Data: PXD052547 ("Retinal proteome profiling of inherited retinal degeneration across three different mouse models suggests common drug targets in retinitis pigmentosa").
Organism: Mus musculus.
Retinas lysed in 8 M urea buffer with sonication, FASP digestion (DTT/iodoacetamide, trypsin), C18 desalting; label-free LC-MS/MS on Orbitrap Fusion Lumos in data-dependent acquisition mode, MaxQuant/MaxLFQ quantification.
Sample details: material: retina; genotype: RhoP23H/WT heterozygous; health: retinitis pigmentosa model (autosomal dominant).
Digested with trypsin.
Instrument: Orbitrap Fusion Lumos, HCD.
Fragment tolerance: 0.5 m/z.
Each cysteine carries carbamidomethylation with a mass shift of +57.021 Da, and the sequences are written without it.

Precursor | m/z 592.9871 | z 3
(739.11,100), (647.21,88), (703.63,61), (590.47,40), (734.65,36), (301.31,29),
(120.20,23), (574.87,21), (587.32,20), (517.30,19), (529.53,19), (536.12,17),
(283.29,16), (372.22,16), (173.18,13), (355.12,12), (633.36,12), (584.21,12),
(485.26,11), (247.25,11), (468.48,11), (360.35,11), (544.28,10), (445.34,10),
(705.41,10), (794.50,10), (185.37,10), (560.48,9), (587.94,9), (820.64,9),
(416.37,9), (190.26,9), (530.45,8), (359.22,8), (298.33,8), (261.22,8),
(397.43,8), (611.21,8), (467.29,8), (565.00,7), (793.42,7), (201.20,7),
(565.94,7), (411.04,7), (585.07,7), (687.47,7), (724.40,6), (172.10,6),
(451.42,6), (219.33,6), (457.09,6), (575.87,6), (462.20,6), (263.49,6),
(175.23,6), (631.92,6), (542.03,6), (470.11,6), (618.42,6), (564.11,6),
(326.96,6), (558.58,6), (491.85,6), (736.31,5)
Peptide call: DGQAIIFVIDSSDKLR (prob. 99%)
Elemental formula: C78H129N21O26
Matched intensity: 50%
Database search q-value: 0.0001
Organism: Mus musculus
Peak assignments:
175.23  y1 +R
416.37  y3 +KL
618.42  y5 +SD
705.41  y6 +S
590.47  y10++
647.21  y11++ +I
703.63  y12++ +I
739.11  y13++ +A
173.18  b2 +DG
301.31  b3 +Q
372.22  b4 +A
485.26  b5 +I
687.47  y6-H2O
355.12  b4-NH3
587.32  precursor-H2O+++
120.20  F immonium